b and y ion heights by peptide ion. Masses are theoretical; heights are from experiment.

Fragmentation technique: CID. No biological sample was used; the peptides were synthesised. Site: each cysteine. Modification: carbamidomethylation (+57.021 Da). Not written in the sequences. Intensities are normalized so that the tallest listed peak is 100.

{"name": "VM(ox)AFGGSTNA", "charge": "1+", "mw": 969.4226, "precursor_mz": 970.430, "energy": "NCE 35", "peaks": [[318.148,4,"b3+"],[392.178,4,"y4+"],[449.199,3,"y5+"],[465.217,13,"b4+"],[506.221,24,"y6+"],[522.238,10,"b5+"],[579.260,25,"b6+"],[653.289,32,"y7+"],[666.292,16,"b7+"],[724.326,81,"y8+"],[767.339,26,"b8+"],[871.361,16,"y9+"],[881.382,100,"b9+"]]}

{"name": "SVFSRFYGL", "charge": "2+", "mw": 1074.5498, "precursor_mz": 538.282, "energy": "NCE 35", "peaks": [[187.108,14,"b2+"],[189.123,14,"y2+"],[289.158,4,"b5++"],[334.176,5,"b3+"],[352.187,11,"y3+"],[421.208,2,"b4+"],[444.224,2,"b7++"],[445.232,100,"y7++"],[472.735,6,"b8++"],[494.766,2,"y8++"],[499.255,7,"y4+"],[577.309,9,"b5+"],[655.356,5,"y5+"],[724.378,17,"b6+"],[742.388,18,"y6+"],[887.441,42,"b7+"],[889.457,78,"y7+"],[944.462,9,"b8+"]]}

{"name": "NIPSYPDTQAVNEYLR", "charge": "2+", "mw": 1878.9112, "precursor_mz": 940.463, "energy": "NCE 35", "peaks": [[575.282,2,"b5+"],[694.352,2,"y5+"],[734.857,2,"y12++"],[826.899,100,"y14++"],[1305.643,14,"y11+"],[1652.792,2,"y14+"]]}

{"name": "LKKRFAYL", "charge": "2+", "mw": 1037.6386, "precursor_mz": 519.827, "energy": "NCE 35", "peaks": [[242.186,9,"b2+"],[295.165,10,"y2+"],[337.229,1,"b5++"],[370.281,2,"b3+"],[372.748,3,"b6++"],[399.237,3,"y6++"],[454.279,100,"b7++"],[463.285,54,"y7++"],[526.382,2,"b4+"],[669.372,9,"y5+"],[673.451,2,"b5+"],[744.488,19,"b6+"],[797.467,49,"y6+"],[907.551,3,"b7+"],[925.562,3,"y7+"]]}

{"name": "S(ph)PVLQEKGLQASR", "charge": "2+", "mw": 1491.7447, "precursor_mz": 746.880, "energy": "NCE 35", "peaks": [[333.188,2,"y3+"],[364.127,3,"b3+"],[461.247,3,"y4+"],[508.778,1,"y9++"],[565.320,17,"y10++"],[574.331,2,"y5+"],[605.269,2,"b5+"],[614.854,45,"y11++"],[631.352,10,"y6+"],[663.380,100,"y12++"],[759.447,6,"y7+"],[862.407,1,"b7+"],[888.490,5,"y8+"],[1016.548,7,"y9+"],[1129.632,8,"y10+"]]}

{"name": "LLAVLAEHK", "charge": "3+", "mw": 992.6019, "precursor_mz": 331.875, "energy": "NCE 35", "peaks": [[142.589,3,"y2++"],[227.175,17,"b2+"],[242.629,1,"y4++"],[284.172,2,"y2+"],[299.171,4,"y5++"],[348.706,4,"y6++"],[384.224,100,"y7++"],[397.281,3,"b4+"],[413.214,1,"y3+"],[440.766,40,"y8++"],[484.251,5,"y4+"],[597.336,8,"y5+"]]}

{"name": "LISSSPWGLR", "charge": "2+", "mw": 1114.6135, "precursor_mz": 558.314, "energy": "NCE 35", "peaks": [[175.119,3,"y1+"],[227.175,23,"b2+"],[288.203,7,"y2+"],[314.207,5,"b3+"],[345.224,3,"y3+"],[358.198,1,"y6++"],[401.239,2,"b4+"],[445.230,5,"y8++"],[488.271,10,"b5+"],[501.772,5,"y9++"],[531.304,5,"y4+"],[628.357,27,"y5+"],[715.389,12,"y6+"],[771.404,2,"b7+"],[802.421,9,"y7+"],[828.425,1,"b8+"],[889.453,100,"y8+"],[941.509,3,"b9+"],[1002.537,1,"y9+"]]}

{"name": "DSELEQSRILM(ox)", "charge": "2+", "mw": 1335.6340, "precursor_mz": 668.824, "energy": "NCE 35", "peaks": [[279.137,36,"y2+"],[318.181,3,"y5++"],[332.109,8,"b3+"],[382.210,2,"y6++"],[392.221,22,"y3+"],[445.193,14,"b4+"],[446.731,2,"y7++"],[473.217,5,"b8++"],[503.273,7,"y8++"],[529.759,17,"b9++"],[548.323,22,"y4+"],[567.795,25,"y9++"],[574.235,22,"b5+"],[586.301,39,"b10++"],[611.311,20,"y10++"],[635.354,37,"y5+"],[702.294,10,"b6+"],[763.413,32,"y6+"],[789.326,17,"b7+"],[892.456,54,"y7+"],[945.427,47,"b8+"],[1005.540,14,"y8+"],[1058.511,90,"b9+"],[1171.595,100,"b10+"]]}